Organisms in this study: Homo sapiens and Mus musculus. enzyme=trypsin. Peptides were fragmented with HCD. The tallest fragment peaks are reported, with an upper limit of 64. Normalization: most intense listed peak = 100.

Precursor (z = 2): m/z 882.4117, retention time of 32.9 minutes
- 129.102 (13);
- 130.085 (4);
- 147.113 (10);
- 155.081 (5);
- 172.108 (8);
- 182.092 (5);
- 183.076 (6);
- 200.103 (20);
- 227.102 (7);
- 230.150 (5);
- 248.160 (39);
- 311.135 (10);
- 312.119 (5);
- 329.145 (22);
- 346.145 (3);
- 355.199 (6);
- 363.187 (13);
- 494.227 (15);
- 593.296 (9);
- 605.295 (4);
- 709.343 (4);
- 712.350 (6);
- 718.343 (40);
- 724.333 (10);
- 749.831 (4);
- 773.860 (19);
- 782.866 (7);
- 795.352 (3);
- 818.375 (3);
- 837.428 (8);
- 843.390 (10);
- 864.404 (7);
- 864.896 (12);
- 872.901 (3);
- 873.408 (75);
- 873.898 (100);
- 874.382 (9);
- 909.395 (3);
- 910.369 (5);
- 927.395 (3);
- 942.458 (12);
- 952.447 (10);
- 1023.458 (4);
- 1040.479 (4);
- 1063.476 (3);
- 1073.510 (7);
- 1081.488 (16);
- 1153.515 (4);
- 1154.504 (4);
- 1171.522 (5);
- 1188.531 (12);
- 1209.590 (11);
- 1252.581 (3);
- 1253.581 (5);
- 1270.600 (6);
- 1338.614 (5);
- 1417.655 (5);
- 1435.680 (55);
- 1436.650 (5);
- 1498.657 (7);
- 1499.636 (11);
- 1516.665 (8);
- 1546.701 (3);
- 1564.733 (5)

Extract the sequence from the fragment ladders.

The precursor at m/z 882.4117 with charge 2+ has a neutral mass of 1762.809 Da.

y ions, from the C-terminus, starting at water plus a proton (19.018):
y1 147.113: +128.095 = K
y2 248.160: +101.047 = T
y3 363.187: +115.027 = D
y4 494.227: +131.040 = M
y5 593.296: +99.069 = V
y6 724.333: +131.037 = M
y7 837.428: +113.095 = L/I
y8 952.447: +115.019 = D
y9 1081.488: +129.041 = E
y10 1209.590: +128.102 = K
y11 1338.614: +129.024 = E
y12 1435.680: +97.066 = P
y13 1564.733: +129.053 = E
From the last y ion up to MH+: 199.08 = a gap (could be A + Q, in either order)

In the b series, reading runs from the N-terminus and begins at a proton (1.007):
b2 200.103: +199.096 = a gap (could be A + Q, in either order)
b3 329.145: +129.042 = E
b(n) 927.395: +598.250 = a gap, left open
b(n) 1040.479: +113.084 = L/I
b(n) 1171.522: +131.043 = M
b(n) 1270.600: +99.078 = V
b(n) 1516.665: +246.065 = a gap (could be D + M, in either order)
(MH+ - H2O) less the final b ion: 229.14 = a gap (could be K + T, in either order)

That gives <199.096>EPEKEDLMVMDTK; these steps do not settle the rest. L = Leu or Ile.

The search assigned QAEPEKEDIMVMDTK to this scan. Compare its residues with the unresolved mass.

199.096: QA, 199.096 by calculation
Its calculated mass is 1762.812 Da, and the precursor gives 1762.809.

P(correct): 99%
Annotated peaks: {"129.102": "y1-18", "130.085": "y1-17", "147.113": "y1", "172.108": "a2", "182.092": "b2-18", "183.076": "b2-17", "200.103": "b2", "227.102": "internal EP", "230.150": "y2-18", "248.160": "y2", "311.135": "b3-18", "312.119": "b3-17", "329.145": "b3", "346.145": "internal VMD", "355.199": "internal PEK", "363.187": "y3", "494.227": "y4", "593.296": "y5", "605.295": "y10^2", "709.343": "y12-18^2", "712.350": "internal PEKEDI", "718.343": "y12^2", "724.333": "y6", "749.831": "b13-18^2", "773.860": "y13-18^2", "782.866": "y13^2", "795.352": "b7-17", "818.375": "y14^2", "837.428": "y7", "873.408": "p-18^2", "873.898": "p-17^2", "909.395": "b8-18", "910.369": "b8-17", "927.395": "b8", "952.447": "y8", "1023.458": "b9-17", "1040.479": "b9", "1063.476": "y9-18", "1081.488": "y9", "1153.515": "b10-18", "1154.504": "b10-17", "1171.522": "b10", "1209.590": "y10", "1252.581": "b11-18", "1253.581": "b11-17", "1270.600": "b11", "1338.614": "y11", "1417.655": "y12-18", "1435.680": "y12", "1498.657": "b13-18", "1499.636": "b13-17", "1516.665": "b13", "1546.701": "y13-18", "1564.733": "y13"}